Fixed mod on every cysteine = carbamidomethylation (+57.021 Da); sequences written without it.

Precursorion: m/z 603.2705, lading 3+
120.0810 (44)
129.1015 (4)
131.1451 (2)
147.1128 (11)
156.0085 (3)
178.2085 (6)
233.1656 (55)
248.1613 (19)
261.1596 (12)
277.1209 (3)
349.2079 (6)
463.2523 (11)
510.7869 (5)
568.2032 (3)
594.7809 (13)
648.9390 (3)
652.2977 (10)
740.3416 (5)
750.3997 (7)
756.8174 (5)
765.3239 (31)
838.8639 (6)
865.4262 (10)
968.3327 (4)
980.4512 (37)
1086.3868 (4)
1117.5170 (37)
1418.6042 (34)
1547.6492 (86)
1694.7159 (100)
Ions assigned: 147.1128 [y1 +K], 248.1613 [y2 +T], 349.2079 [y3 +T], 463.2523 [y4 +N], 750.3997 [y7 +TSV], 865.4262 [y8 +D], 980.4512 [y9 +D], 1117.5170 [y10 +H], 594.7809 [y11^2+ +A], 652.2977 [y12^2+ +D], 1418.6042 [y13 +D], 1547.6492 [y14 +E], 1694.7159 [y15 +F], 261.1596 [b2 +LF], 129.1015 [y1-H2O], 765.3239 [y14-H2O^2+], 838.8639 [y15-H2O^2+], 233.1656 [a2], 277.1209 [int FE], 120.0810 [immonium F]
What it could be: {"LFEDDAHDDTSVNTTK": "99%"}
Monoisotopic mass: 1806.7908 Da; Bonds covered: 13 of 15; Order not fixed by the main ion series: T10-V12

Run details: The study's record names Spodoptera frugiperda and Trichoplusia ni. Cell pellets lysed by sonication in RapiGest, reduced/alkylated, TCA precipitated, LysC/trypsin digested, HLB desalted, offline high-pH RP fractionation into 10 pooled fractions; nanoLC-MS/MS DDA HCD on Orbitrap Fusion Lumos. Conditions of this sample: strain: High Five; material: cells; extract: tryptic peptides, high pH reversed-phase prefractionated; method: MaxQuant Andromeda peak list, HCD FTMS. Digestion: trypsin. Multiply charged fragments may be listed at their singly charged m/z, since the data were charge-deconvoluted.